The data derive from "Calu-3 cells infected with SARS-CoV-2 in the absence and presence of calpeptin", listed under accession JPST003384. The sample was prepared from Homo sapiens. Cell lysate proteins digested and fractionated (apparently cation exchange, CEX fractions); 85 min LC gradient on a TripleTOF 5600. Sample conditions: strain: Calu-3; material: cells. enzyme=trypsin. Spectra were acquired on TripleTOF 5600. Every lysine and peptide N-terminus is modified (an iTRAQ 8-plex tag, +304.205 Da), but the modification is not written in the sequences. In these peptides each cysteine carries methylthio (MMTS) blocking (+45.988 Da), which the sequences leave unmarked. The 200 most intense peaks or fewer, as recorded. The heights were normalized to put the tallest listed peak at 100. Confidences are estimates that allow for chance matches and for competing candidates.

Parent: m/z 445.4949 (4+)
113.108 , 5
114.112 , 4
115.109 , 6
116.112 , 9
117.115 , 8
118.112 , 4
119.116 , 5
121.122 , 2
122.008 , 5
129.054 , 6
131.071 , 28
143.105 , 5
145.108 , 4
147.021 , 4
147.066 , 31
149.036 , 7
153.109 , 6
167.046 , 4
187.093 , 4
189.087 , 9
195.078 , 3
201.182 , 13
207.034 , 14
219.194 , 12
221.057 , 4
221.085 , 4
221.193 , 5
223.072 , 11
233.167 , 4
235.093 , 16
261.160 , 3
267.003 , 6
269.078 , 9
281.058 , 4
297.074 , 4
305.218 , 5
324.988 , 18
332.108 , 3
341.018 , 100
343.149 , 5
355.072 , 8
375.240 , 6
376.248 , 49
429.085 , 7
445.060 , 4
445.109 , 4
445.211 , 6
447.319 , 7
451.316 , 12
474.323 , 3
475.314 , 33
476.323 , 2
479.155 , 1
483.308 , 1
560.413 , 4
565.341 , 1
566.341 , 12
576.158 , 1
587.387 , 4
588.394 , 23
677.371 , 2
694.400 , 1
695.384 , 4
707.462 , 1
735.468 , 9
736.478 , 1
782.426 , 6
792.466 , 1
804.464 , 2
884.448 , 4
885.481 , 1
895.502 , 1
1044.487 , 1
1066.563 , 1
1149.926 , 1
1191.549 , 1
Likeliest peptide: AVLFCLSEDK
Assignment confidence: 99%
Chemical formula: C65[13C]14H131N17[15N]2O22S2
Calculated monoisotopic mass: 1777.9568 Da
Error: -3.5 ppm
Bonds covered: 9 of 9
Order not fixed by the main ion series: none
Annotation: b_1+ (376.248), b_2+ (475.314), b_3+ (588.394), y_1+ (451.316), y_2+ (566.341), b_4+ (735.468), reporter ion (116.112), reporter ion (117.115), a_2+ (447.319), y_4+ (782.426), reporter ion (115.109), reporter ion (113.108), reporter ion (119.116), reporter ion (114.112), reporter ion (118.112), y_3+ (695.384), a_3+ (560.413), b_5+ (884.448), internal SED (332.108), y_3-H2O+ (677.371), reporter ion (121.122), b_4+ iso1 (736.478), y_6+ (1044.487), y_5+ (895.502), y_7+ (1191.549), b_7-H2O+ (1066.563)